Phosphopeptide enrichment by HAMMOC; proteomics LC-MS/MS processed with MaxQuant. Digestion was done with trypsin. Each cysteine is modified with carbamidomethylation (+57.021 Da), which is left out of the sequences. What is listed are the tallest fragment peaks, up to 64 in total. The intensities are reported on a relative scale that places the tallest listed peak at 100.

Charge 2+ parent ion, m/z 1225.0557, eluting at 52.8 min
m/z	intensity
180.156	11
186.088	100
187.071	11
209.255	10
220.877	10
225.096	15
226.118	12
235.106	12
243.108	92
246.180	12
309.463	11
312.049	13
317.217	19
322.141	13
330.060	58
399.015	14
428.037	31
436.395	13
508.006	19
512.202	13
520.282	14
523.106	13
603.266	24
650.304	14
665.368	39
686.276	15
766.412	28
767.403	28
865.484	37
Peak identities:
186.088,b2
225.096,b3-H2O
235.106,internal YA
243.108,b3
246.180,y2
317.217,y3
322.141,internal GYT
665.368,y6
766.412,y7
865.484,y8
Proposed peptide: NAGYTVDGGM(+15.99)AEECIVTANYAVK
How sure: 0.90
Other contenders: n/a
Monoisotopic mass: 2448.0937 Da
Precursor mass error: +1.3 ppm
Intensity explained: 52%
Bond coverage: 7 of 22
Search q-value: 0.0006
Observed mass: 2448.097 Da